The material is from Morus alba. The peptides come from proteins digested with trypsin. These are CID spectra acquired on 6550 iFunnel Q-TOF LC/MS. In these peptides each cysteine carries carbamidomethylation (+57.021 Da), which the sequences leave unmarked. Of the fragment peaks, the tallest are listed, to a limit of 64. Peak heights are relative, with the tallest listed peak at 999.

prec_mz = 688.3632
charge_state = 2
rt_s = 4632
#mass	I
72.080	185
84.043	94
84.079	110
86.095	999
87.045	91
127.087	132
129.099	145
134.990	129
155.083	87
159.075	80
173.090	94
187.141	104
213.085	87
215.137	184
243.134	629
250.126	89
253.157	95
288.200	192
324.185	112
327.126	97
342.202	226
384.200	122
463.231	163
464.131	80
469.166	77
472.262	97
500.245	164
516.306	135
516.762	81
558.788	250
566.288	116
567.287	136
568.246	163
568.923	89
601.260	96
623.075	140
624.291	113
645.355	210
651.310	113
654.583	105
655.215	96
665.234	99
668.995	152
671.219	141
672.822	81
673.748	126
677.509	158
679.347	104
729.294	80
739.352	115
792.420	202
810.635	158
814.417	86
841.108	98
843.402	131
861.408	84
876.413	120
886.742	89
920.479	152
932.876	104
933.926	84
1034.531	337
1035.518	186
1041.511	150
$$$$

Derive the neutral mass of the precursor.
The expression (m/z − 1.00728) × 2 evaluates to 1374.712 Da.

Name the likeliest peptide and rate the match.
ELVNQFEEVLR (0.99)

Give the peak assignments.
288.200: y2 +LR; 516.306: y4 +EV; 645.355: y5 +E; 792.420: y6 +F; 920.479: y7 +Q; 1034.531: y8 +N; 243.134: b2 +EL; 342.202: b3 +V; 558.788: y9-17^2+; 324.185: b3-18; 566.288: b5-18; 215.137: a2; 679.347: precursor-18^2+; 72.080: imm V; 84.043: imm E-18; 86.095: imm L/I